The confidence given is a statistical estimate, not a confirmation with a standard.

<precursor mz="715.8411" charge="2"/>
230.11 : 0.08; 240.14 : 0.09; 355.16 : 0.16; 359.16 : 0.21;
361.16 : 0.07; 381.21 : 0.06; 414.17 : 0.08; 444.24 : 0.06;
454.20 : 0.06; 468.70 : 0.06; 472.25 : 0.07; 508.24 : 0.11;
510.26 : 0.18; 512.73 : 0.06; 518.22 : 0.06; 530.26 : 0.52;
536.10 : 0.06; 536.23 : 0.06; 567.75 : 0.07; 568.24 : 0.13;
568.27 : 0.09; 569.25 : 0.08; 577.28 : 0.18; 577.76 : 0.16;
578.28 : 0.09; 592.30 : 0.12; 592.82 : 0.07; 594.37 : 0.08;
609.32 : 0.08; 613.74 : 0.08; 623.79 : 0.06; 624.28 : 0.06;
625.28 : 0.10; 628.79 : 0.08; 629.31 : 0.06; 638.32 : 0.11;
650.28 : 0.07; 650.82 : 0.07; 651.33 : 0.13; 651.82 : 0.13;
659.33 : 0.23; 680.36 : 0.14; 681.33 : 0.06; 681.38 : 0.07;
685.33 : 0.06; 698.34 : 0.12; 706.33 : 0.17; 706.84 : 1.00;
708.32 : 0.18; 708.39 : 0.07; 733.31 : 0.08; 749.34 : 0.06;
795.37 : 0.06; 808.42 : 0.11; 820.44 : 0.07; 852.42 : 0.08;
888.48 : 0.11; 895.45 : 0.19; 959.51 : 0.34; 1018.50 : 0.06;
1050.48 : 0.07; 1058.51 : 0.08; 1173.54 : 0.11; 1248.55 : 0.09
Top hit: EKDYSQAVEAYK
Certainty: very high, 99%
Could also be: none in contention
Modifications: none
Molecular formula: C63H95N15O23
Calculated monoisotopic mass: 1429.6725 Da
Measured neutral mass: 1429.668 Da
Residues the ladder does not order: A10-K12
Interpreted peaks:
  381.21 y3
  510.26 y4
  609.32 y5
  680.36 y6
  808.42 y7
  895.45 y8
  1058.51 y9
  1173.54 y10
  651.33 y11^2
  536.23 b4
  1050.48 b9
  592.30 y5-NH3
  578.28 y10-H2O^2
  240.14 b2-H2O
  355.16 b3-H2O
  518.22 b4-H2O
  733.31 b6-H2O
  508.24 a4
  706.84 parent-H2O^2
  651.82 y11^2 iso1

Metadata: This one is from Flavobacterium sp. F52. Recorded for this sample: strain: DSM2064 (UW101); material: whole cells; medium: minimal A medium with xyloglucan. The protein sample was treated with trypsin for digestion. Acquisition was done on Orbitrap Fusion.